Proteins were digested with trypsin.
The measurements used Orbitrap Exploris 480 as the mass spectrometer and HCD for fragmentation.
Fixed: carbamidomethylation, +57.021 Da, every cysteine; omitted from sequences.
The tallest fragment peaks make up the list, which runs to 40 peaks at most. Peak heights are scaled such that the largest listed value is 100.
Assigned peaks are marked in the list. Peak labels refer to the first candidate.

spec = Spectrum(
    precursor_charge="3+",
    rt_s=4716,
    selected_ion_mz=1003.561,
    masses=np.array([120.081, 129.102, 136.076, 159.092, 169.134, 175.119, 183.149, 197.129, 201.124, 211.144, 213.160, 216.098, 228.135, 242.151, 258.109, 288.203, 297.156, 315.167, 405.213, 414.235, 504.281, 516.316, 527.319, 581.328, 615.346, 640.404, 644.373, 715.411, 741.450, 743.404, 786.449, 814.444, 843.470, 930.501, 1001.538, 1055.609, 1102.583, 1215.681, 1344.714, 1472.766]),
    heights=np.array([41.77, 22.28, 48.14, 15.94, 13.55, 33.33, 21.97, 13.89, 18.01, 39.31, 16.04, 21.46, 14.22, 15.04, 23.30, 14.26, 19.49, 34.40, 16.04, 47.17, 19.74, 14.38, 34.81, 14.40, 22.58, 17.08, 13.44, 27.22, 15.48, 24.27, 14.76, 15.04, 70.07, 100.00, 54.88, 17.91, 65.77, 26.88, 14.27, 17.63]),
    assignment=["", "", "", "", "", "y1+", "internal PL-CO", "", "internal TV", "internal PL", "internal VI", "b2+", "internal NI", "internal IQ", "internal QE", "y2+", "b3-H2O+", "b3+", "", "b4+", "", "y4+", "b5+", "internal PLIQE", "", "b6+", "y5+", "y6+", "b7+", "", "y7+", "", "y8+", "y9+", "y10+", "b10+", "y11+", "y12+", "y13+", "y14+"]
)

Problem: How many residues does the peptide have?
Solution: Length: 29 residues.

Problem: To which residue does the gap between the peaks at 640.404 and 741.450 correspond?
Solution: The residue matching the gap of 101.046 is threonine (T), residue mass 101.048.

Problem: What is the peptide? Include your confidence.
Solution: NTVVILTSNIASPLIQELTASGAAQEVLR
Conf.: 99%

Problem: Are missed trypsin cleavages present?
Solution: None.

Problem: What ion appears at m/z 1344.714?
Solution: m/z 1344.714 = y13+; the last 13 residues (ELTASGAAQEVLR), charge 1+.

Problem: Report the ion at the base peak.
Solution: m/z 930.501, ion y9+, the last 9 residues (SGAAQEVLR), charge 1+.